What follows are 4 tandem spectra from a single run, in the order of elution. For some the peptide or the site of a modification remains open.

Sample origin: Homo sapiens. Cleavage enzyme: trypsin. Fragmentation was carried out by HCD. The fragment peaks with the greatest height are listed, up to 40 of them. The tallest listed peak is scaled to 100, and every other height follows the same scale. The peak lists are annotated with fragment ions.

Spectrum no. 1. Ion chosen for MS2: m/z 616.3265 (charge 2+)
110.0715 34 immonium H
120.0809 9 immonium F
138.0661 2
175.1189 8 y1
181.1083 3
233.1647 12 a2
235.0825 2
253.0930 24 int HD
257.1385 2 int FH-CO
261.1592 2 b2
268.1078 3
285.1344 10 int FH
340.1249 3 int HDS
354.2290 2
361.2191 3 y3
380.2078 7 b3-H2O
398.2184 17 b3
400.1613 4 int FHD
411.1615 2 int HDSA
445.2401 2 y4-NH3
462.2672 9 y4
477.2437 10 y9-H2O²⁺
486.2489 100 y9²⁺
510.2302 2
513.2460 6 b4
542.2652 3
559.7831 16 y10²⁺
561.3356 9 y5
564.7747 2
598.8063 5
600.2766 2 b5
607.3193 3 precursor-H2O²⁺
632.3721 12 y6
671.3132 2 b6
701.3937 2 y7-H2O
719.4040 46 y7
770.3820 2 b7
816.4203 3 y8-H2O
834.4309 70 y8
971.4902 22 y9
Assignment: LFHDSAVTSVR (0.99)
Theoretical neutral mass: 1230.6357 Da; Explained intensity: 95%; Precursor neutral mass: 1230.638 Da

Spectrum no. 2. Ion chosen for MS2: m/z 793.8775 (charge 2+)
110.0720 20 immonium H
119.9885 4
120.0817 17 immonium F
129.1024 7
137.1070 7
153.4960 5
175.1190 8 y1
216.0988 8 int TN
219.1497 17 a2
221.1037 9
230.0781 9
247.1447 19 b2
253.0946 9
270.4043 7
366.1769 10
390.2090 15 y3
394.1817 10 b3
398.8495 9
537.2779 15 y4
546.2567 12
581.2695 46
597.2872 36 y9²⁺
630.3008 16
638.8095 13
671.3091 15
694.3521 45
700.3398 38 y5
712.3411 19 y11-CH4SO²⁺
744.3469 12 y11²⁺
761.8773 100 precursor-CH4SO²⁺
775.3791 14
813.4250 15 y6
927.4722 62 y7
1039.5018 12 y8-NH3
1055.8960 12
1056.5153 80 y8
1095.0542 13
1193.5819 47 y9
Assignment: VFM[+15.9949]HENLYFTNR (0.99)
Theoretical neutral mass: 1585.7347 Da; Explained intensity: 68%; Precursor neutral mass: 1585.740 Da

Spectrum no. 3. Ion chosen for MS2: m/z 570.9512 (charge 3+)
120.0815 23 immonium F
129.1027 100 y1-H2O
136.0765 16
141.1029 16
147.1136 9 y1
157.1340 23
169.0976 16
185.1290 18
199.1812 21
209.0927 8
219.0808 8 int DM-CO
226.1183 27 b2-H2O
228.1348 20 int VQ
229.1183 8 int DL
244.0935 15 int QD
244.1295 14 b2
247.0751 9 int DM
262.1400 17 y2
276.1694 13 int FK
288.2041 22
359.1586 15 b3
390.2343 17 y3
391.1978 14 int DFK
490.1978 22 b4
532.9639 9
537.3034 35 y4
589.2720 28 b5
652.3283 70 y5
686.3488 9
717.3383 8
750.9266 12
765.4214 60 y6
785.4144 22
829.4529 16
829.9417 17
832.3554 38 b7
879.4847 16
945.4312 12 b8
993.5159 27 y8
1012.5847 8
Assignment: DKDMVQDLLDFKDK with an M+1 precursor (0.90)
Theoretical neutral mass: 1708.8342 Da; Explained intensity: 70%; Precursor neutral mass: 1709.832 Da (M+1 peak)

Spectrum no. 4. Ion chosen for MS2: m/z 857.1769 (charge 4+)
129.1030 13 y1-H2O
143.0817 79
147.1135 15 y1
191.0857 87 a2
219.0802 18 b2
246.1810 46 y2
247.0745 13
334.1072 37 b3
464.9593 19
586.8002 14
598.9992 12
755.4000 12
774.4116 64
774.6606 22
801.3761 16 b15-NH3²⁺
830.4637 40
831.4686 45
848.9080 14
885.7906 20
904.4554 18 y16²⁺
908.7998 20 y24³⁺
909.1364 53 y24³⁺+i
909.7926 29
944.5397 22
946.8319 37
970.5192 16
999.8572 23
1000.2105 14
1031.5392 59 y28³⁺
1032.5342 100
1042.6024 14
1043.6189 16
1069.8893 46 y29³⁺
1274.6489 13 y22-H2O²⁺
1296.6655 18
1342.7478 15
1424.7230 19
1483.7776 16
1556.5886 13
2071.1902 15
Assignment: SMDPSALASDRFNLILADTNSDRLFTVNDVK (0.60)
Precursor neutral mass: 3424.678 Da